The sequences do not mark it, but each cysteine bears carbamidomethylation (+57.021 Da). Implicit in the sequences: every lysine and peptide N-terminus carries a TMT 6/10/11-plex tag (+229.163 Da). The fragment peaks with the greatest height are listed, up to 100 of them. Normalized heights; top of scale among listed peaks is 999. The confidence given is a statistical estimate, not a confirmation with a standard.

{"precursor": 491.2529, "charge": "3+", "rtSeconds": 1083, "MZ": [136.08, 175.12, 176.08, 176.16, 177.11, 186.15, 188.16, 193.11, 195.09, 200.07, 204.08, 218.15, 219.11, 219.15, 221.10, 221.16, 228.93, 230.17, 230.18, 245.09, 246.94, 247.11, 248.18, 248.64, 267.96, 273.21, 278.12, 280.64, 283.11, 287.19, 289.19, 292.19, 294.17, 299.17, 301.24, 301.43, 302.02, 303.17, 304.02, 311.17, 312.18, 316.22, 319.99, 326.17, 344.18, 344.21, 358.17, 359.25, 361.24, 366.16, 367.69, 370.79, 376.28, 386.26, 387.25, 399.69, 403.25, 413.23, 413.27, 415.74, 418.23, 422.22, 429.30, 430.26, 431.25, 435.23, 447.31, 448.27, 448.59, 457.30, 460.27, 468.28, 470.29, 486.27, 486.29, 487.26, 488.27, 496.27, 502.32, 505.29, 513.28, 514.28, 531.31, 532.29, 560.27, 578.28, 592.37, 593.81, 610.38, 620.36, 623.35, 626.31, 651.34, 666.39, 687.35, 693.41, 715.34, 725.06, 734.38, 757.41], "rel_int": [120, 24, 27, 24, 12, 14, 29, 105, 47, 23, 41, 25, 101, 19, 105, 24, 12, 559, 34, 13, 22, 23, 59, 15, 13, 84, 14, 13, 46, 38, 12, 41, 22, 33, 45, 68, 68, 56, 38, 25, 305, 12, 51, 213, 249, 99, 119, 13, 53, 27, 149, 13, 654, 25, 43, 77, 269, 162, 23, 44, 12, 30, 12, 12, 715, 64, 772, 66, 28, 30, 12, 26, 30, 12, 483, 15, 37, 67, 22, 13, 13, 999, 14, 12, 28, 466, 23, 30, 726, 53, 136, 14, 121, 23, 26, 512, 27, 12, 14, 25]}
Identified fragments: y1 = 376.28; y2 = 447.31; y3 = 610.38; y4 = 757.41; b1 = 287.19; b2 = 344.21; b3 = 431.25; b4 = 578.28; b5 = 715.34; b5^2+ = 358.17; y1-17 = 359.25; y2-18 = 429.30; y3-18 = 592.37; y4-64 = 693.41; b3-18 = 413.23; b4-64 = 514.28; b4-18 = 560.27; b5-64 = 651.34; a2 = 316.22; a3 = 403.25; a5 = 687.35; imm Y = 136.08; whole tag = 230.17
Suggested sequence: GGSM[Oxidation]HM[Oxidation]YAK
Reliability: 0.99
Modified residues: oxidation on M4 and oxidation on M6
Molecular formula: C57[13C]8H104N14[15N]2O18S2
Calculated mass: 1470.7365 Da
Mass error: +0.3 ppm
Bonds covered: 8 of 8
Protein's organism: Mus musculus
Measured neutral mass: 1470.737 Da
Order taken from the database: none

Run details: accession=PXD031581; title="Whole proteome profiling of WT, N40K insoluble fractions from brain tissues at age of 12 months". The sample material stems from Mus musculus. The proteins were cleaved with trypsin. Instrument: Q Exactive HF (fragmentation by HCD).